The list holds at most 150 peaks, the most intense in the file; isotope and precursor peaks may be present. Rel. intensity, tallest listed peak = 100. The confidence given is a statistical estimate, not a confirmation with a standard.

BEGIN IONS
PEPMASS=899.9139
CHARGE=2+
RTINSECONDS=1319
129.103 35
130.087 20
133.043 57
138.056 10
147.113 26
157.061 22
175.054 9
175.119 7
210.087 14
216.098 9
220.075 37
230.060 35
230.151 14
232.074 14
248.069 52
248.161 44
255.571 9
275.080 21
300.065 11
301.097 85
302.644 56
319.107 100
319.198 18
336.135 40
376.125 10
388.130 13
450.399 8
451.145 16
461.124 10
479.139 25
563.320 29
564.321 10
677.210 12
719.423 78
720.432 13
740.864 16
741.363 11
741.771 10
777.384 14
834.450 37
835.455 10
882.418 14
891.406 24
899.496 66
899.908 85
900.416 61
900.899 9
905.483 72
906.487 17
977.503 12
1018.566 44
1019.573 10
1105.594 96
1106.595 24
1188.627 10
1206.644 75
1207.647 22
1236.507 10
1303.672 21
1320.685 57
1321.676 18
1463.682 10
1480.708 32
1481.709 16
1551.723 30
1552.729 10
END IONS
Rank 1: C[Carbamidomethyl]SAC[Carbamidomethyl]NTSLADRPFATK
Estimated confidence: 99%
PTMs: carbamidomethylation on C1 and carbamidomethylation on C4; Monoisotopic mass: 1797.8138 Da; Precursor mass error: -0.3 ppm; Intensity explained: 80%; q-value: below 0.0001; Protein: Four and A half lim domains (A0A068Y1Z9)
Fragment annotation: 129.10 [y1-H2O], 130.09 [y1-NH3], 133.04 [a1], 147.11 [y1], 216.10 [int. NT], 220.08 [a2], 230.06 [b2-H2O], 230.15 [y2-H2O], 232.07 [int. AC[Carbamidomethyl]], 248.07 [b2], 248.16 [y2], 275.08 [int. C[Carbamidomethyl]N], 301.10 [b3-H2O], 319.11 [b3], 319.20 [y3], 376.13 [int. C[Carbamidomethyl]NT], 451.15 [a4], 461.12 [b4-H2O], 479.14 [b4], 563.32 [y5], 564.32 [y5 M+1], 677.21 [b6-NH3], 719.42 [y6], 720.43 [y6 M+1], 740.86 [y13^2], 741.36 [y13^2 M+1], 834.45 [y7], 835.46 [y7 M+1], 891.41 [p-NH3^2], 899.91 [p^2], 900.42 [p^2 M+1], 905.48 [y8], 906.49 [y8 M+1], 1018.57 [y9], 1019.57 [y9 M+1], 1105.59 [y10], 1106.60 [y10 M+1], 1188.63 [y11-H2O], 1206.64 [y11], 1207.65 [y11 M+1], 1236.51 [b11], 1303.67 [y12-NH3], 1320.69 [y12], 1463.68 [y13-NH3], 1480.71 [y13], 1481.71 [y13 M+1]

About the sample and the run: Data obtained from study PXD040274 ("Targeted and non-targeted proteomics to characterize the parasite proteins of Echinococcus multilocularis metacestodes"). Organism(s): Echinococcus multilocularis. The sample: material: metacestode vesicle tissue; method: nanoLC C18, Q Exactive, data-dependent label-free. The proteins were cleaved with trypsin. Fragmented by HCD.